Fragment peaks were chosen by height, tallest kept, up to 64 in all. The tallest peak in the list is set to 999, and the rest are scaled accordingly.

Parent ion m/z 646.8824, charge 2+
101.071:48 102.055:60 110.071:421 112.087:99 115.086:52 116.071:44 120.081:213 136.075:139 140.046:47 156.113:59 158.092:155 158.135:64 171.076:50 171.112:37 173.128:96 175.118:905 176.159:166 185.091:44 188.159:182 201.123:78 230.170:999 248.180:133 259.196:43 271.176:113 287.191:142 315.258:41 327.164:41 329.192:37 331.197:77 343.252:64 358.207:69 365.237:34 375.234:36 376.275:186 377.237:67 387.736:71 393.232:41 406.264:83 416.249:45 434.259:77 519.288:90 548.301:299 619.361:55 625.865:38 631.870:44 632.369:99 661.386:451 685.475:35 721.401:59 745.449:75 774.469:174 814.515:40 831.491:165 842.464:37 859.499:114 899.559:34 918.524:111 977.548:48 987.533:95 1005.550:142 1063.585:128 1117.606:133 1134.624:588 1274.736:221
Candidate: (+229.16)-GFNLIGSSIR (prob. 0.80); alternatively (+229.16)-GFNLLGSSIR (prob. 0.20)
Precursor neutral mass: 1291.750 Da
Identified fragments, taking the likeliest candidate:
175.118,y1
375.234,y3
519.288,y5
632.369,y6
745.449,y7
859.499,y8
287.191,b1
434.259,b2
548.301,b3
661.386,b4
774.469,b5
831.491,b6
918.524,b7
1005.550,b8
158.092,y1-NH3
271.176,y2-NH3
358.207,y3-NH3
842.464,y8-NH3
416.249,b2-H2O
259.196,a1
406.264,a2
171.112,internal-IG
173.128,internal-SI-CO
201.123,internal-SI
112.087,imm. R-NH3
120.081,imm. F
230.170,intact tag

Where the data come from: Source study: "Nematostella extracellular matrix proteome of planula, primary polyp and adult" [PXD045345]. In terms of species, the sample is from Nematostella vectensis. Experimental condition: material: decellularized mesoglea (extracellular matrix). Proteins were cut into peptides with trypsin. The instrument used was Q Exactive.